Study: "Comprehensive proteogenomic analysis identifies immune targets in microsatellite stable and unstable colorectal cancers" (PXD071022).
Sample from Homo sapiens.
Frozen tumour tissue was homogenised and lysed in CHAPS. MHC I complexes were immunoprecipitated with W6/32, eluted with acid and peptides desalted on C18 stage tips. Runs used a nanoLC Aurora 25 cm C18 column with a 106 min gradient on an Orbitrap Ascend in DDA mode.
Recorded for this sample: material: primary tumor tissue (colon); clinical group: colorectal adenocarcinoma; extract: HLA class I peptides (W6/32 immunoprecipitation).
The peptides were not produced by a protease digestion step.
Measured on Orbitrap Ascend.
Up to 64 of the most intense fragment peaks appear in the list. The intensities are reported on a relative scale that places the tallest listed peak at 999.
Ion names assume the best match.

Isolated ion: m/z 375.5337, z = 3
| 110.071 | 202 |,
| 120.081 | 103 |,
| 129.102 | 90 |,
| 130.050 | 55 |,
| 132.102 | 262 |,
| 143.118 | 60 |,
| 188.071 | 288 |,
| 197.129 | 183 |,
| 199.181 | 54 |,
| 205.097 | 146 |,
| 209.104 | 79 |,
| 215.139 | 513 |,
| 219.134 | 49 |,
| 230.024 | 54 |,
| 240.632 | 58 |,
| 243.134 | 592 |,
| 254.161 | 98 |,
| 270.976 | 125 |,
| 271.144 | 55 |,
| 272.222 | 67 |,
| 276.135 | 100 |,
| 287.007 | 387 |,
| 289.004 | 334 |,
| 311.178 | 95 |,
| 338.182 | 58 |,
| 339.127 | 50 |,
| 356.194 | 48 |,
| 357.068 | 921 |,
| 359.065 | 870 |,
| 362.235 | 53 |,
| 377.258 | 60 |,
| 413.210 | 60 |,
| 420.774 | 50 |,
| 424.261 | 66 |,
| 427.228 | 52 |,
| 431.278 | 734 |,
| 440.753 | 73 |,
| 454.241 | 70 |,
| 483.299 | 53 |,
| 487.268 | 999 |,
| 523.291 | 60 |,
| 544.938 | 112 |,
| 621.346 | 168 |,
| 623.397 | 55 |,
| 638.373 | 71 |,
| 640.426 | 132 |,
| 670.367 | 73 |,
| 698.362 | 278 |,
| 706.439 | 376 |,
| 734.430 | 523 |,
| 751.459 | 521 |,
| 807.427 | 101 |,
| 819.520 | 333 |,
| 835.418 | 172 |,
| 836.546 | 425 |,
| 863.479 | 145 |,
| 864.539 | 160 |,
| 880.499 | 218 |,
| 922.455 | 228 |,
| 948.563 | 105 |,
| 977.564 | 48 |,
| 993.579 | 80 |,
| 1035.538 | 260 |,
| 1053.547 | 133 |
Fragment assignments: {"698.36": "b6", "132.10": "y1", "1035.54": "y9-H2O", "110.07": "imm H", "1053.55": "y9", "120.08": "imm F", "670.37": "a6", "454.24": "b4", "338.18": "y3-H2O", "427.23": "y4", "219.13": "y2", "356.19": "y3"}
Match: APREPFAHSL - 90%
Theoretical neutral mass: 1123.5774 Da | Share of listed intensity explained: 12% | Cleavages seen: 6 of 9 | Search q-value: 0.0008 | Species: Homo sapiens